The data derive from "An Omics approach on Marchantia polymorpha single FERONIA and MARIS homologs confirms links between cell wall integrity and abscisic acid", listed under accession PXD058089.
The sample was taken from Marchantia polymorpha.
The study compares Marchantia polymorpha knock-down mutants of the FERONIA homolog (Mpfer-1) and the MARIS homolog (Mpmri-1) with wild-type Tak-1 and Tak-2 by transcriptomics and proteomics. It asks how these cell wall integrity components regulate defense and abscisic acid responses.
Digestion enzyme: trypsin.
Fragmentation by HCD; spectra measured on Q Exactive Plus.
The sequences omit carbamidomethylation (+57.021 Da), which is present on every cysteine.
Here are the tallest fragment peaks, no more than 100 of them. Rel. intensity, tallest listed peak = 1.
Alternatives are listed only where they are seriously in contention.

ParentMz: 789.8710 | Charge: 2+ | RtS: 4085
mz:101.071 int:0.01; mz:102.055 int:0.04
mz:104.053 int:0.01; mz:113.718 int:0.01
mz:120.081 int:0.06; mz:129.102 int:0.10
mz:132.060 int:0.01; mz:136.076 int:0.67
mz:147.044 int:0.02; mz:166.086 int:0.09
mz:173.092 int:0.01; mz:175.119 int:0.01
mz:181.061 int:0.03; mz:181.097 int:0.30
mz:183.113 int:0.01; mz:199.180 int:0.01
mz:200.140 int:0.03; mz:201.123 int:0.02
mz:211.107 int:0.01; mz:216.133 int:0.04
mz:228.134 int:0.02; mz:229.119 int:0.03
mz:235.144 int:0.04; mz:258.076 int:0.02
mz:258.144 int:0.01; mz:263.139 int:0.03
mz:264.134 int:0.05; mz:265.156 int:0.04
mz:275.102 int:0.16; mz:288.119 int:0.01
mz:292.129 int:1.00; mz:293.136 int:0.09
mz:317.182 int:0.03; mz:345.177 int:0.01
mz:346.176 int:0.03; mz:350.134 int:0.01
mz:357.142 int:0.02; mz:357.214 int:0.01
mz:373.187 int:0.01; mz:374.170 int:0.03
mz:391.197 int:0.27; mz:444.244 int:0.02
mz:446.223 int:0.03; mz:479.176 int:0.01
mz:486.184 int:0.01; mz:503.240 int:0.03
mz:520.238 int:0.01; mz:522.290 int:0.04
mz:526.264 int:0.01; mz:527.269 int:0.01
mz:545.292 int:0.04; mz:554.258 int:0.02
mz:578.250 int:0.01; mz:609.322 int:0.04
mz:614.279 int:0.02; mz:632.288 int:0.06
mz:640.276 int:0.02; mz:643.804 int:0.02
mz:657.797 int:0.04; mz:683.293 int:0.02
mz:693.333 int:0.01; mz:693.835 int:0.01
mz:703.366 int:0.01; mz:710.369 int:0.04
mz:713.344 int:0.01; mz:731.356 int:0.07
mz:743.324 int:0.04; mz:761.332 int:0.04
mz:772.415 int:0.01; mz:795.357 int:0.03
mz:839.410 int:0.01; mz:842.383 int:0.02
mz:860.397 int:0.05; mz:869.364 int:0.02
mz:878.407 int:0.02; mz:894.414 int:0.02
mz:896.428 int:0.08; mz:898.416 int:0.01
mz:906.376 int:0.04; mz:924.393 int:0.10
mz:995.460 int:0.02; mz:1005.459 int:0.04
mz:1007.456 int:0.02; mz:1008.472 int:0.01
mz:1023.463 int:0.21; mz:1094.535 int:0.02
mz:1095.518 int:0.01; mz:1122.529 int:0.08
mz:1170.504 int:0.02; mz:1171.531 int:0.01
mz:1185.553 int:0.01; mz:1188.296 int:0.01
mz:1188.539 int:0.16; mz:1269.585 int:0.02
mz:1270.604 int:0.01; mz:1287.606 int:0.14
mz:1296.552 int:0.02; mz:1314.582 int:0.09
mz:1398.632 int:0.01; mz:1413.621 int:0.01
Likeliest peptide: YQVYEGETSKEVF, very high
Elemental formula: C72H103N15O25; Calculated mass: 1577.7250 Da; Mass error: +1.6 ppm; Intensity explained: 65%; Backbone bonds with an ion: 10 of 12; Order not shown by the fragments: Y1-Q2, K10-E11
Fragment ions: 166.09 = y_1 | 265.16 = y_2 | 522.29 = y_4 | 609.32 = y_5 | 710.37 = y_6 | 839.41 = y_7 | 896.43 = y_8 | 1188.54 = y_10 | 1287.61 = y_11 | 292.13 = b_2 | 391.20 = b_3 | 554.26 = b_4 | 869.36 = b_7 | 1314.58 = b_11 | 657.80 = b_11++ | 1007.46 = y_9-H2O | 1269.59 = y_11-H2O | 1398.63 = y_12-NH3 | 275.10 = b_2-NH3 | 373.19 = b_3-H2O | 374.17 = b_3-NH3 | 264.13 = a_2 | 526.26 = a_4 | 200.14 = int QV-CO | 201.12 = int EV-CO | 211.11 = int EV-H2O | 216.13 = int SK | 228.13 = int QV | 229.12 = int EV | 235.14 = int VY-CO | 258.14 = int KE | 263.14 = int VY | 288.12 = int GET | 317.18 = int TSK | 345.18 = int SKE | 350.13 = int YEG | 357.21 = int KEV | 444.24 = int SKEV | 446.22 = int ETSK | 479.18 = int YEGE | 520.24 = int QVYE | 101.07 = imm(Q) | 102.06 = imm(E) | 120.08 = imm(F) | 136.08 = imm(Y)